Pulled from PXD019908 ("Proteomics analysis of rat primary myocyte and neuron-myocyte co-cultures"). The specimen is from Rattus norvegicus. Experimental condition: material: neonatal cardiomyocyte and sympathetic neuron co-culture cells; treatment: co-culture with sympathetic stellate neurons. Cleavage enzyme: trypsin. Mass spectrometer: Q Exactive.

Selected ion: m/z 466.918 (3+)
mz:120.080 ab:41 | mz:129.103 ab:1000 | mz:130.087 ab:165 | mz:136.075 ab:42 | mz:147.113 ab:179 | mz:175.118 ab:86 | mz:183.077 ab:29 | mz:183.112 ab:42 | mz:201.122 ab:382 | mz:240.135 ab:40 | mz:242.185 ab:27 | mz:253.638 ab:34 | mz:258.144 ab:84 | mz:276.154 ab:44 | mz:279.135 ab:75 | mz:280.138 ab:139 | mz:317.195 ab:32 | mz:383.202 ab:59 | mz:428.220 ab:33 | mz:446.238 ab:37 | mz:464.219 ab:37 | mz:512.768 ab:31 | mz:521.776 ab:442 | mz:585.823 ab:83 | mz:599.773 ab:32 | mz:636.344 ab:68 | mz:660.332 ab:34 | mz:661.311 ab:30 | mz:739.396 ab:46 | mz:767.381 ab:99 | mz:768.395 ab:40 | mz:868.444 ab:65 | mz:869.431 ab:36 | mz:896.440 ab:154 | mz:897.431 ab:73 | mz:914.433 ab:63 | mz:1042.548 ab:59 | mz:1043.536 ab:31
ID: DLKPERPVGMEK
Confidence: 0.99
Calculated monoisotopic mass: 1397.7337 Da
Matched intensity: 68%
Bond coverage: 6 of 11
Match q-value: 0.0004
Species: Rattus norvegicus
Measured neutral mass: 1397.732 Da
Order taken from the database: D1-L2, P4-R6, P7-V8, G9-M10
Peak identities: 129.103 (y1-H2O+) | 130.087 (y1-NH3+) | 147.113 (y1+) | 201.122 (a2+) | 258.144 (y2-H2O+) | 276.154 (y2+) | 383.202 (int(PER)) | 464.219 (y4+) | 512.768 (y9-H2O++) | 521.776 (y9++) | 585.823 (y10++) | 636.344 (int(PERPVG)) | 660.332 (y6+) | 739.396 (b6+) | 1042.548 (y9+)